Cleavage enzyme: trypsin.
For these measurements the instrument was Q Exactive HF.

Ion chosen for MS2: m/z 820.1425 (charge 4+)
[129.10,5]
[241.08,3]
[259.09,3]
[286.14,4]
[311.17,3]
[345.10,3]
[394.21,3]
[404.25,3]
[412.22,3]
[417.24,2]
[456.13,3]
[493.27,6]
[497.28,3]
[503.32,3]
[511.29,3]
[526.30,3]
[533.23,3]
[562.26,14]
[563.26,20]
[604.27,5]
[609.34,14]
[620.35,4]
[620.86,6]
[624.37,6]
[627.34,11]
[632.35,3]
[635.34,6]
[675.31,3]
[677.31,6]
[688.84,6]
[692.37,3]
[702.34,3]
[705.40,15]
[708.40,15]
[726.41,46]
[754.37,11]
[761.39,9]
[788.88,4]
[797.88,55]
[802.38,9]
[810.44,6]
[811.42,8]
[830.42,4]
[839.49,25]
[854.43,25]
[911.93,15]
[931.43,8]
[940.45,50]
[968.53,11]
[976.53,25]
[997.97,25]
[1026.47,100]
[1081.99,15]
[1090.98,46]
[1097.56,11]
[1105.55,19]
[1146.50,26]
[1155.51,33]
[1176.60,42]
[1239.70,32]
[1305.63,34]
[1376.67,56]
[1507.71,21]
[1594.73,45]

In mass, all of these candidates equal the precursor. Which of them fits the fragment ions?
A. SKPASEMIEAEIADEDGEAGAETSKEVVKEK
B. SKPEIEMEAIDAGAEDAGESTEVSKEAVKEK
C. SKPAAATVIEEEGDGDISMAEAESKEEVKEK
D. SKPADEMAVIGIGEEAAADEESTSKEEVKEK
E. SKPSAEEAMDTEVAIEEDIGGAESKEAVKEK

SKPAAATVIEEEGDGDISMAEAESKEEVKEK (C).

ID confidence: 99%
Peak identities: 404.25 is y3; 503.32 is y4; 632.35 is y5; 761.39 is y6; 976.53 is y8; 1105.55 is y9; 1176.60 is y10; 1305.63 is y11; 1376.67 is y12; 688.84 is y12^2; 1507.71 is y13; 754.37 is y13^2; 1594.73 is y14; 797.88 is y14^2; 854.43 is y15^2; 911.93 is y16^2; 940.45 is y17^2; 997.97 is y18^2; 1026.47 is y19^2; 1090.98 is y20^2; 1155.51 is y21^2; 526.30 is b6; 627.34 is b7; 726.41 is b8; 839.49 is b9; 968.53 is b10; 1097.56 is b11; 129.10 is y1-H2O; 788.88 is y14-H2O^2; 931.43 is y17-H2O^2; 1081.99 is y20-H2O^2; 1146.50 is y21-H2O^2; 609.34 is b7-H2O; 708.40 is b8-H2O; 241.08 is internal EE-H2O; 259.09 is internal EE; 286.14 is internal GDI; 311.17 is internal PAAA; 345.10 is internal GDGD; 412.22 is internal PAAAT; 511.29 is internal PAAATV